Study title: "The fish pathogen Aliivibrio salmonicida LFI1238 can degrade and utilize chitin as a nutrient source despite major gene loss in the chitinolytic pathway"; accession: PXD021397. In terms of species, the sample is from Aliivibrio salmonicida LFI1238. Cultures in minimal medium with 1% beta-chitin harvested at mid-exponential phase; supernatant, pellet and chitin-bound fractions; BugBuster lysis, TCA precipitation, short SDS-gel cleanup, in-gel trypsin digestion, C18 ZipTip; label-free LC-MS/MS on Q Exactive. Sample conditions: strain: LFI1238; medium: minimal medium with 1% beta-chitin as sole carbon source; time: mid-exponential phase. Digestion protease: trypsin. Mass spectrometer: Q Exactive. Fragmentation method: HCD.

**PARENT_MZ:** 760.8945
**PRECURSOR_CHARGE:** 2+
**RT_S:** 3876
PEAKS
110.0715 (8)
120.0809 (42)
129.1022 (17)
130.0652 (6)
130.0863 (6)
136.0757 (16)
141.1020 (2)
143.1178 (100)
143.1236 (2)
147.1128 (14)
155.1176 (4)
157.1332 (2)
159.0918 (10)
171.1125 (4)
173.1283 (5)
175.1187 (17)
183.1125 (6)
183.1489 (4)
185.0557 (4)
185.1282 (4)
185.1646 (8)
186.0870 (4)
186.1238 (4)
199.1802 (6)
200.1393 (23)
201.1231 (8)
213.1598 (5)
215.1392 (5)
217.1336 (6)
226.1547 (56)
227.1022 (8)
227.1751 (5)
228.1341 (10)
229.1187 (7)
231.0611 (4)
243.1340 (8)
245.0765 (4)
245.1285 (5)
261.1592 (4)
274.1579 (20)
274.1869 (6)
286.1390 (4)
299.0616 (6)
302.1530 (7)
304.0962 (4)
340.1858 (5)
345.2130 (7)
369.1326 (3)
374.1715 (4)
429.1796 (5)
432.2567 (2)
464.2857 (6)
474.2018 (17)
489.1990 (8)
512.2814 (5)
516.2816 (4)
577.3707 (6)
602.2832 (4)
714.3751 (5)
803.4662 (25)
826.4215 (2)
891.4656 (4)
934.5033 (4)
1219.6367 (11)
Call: (cam)-IMGDLMPELGFLK, moderate
Ions assigned:
120.0809 imm(F)
129.1022 y1-H2O
130.0863 y1-NH3
143.1178 a1
147.1128 y1
171.1125 b1
201.1231 int. DL-CO
215.1392 int. EL-CO
227.1022 int. PE
229.1187 int. DL
243.1340 int. EL
261.1592 int. FL
274.1579 a2
286.1390 int. GDL
302.1530 b2
304.0962 int. MGD
340.1858 int. PEL
464.2857 y4
474.2018 b4
577.3707 y5
803.4662 y7
934.5033 y8
1219.6367 y11